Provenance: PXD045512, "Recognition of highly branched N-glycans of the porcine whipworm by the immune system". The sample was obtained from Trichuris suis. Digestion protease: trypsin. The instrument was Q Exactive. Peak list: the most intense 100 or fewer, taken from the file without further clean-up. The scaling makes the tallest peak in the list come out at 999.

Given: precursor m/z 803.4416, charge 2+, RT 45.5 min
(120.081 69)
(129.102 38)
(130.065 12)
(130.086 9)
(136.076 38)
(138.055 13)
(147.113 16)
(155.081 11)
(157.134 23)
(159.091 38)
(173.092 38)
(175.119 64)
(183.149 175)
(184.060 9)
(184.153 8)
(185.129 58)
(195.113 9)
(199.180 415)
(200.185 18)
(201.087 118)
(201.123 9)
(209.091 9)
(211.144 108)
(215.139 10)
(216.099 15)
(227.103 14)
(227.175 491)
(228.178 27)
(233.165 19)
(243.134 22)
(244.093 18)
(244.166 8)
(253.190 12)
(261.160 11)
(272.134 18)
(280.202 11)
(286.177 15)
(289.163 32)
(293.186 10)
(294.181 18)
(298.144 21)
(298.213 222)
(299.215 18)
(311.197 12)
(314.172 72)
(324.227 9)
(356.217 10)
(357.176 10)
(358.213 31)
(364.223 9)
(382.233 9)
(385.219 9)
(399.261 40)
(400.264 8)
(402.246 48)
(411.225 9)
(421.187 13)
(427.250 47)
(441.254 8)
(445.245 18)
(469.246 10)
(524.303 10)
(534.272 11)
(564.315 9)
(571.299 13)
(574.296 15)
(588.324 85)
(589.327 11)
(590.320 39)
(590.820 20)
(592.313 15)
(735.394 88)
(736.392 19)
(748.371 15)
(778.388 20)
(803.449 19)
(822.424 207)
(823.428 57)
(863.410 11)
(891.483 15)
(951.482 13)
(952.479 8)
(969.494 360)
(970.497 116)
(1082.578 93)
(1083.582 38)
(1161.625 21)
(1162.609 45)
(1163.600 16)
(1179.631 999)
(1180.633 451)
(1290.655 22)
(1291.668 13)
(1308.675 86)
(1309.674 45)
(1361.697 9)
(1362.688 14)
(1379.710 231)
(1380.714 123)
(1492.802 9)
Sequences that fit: {"LLAEPIFSFWLNR": "99%"}
Modified residues: none | Calculated mass: 1604.8715 Da | Share of listed intensity explained: 92% | Neutral mass: 1604.869 Da | Order not fixed by the main ion series: none
Interpreted peaks:
- 175.119: y1
- 289.163: y2
- 402.246: y3
- 588.324: y4
- 735.394: y5
- 822.424: y6
- 969.494: y7
- 1082.578: y8
- 1179.631: y9
- 590.320: y9 2+
- 1308.675: y10
- 1379.710: y11
- 1492.802: y12
- 227.175: b2
- 298.213: b3
- 427.250: b4
- 524.303: b5
- 272.134: y2-NH3
- 385.219: y3-NH3
- 571.299: y4-NH3
- 951.482: y7-H2O
- 1161.625: y9-H2O
- 1162.609: y9-NH3
- 1290.655: y10-H2O
- 1361.697: y11-H2O
- 1362.688: y11-NH3
- 280.202: b3-H2O
- 199.180: a2
- 399.261: a4
- 157.134: internal LA-CO
- 173.092: internal AE-CO
- 183.149: internal PI-CO
- 185.129: internal LA
- 201.087: internal AE
- 209.091: internal EP-H2O
- 211.144: internal PI
- 227.103: internal EP
- 233.165: internal IF-CO
- 261.160: internal IF
- 314.172: internal LAE
- 358.213: internal PIF
- 411.225: internal LAEP
- 421.187: internal SFW
- 445.245: internal PIFS
- 534.272: internal SFWL
- 592.313: internal PIFSF
- 778.388: internal PIFSFW
- 120.081: immonium F
- 159.091: immonium W
- 184.153: internal PI-CO iso1
- 200.185: a2 iso1
- 228.178: b2 iso1
- 299.215: b3 iso1
- 400.264: a4 iso1
- 589.327: y4 iso1
- 590.820: y9 2+ iso1
- 736.392: y5 iso1
- 823.428: y6 iso1
- 952.479: y7-H2O iso1
- 970.497: y7 iso1
- 1083.582: y8 iso1
- 1180.633: y9 iso1
- 1291.668: y10-H2O iso1
- 1309.674: y10 iso1
- 1380.714: y11 iso1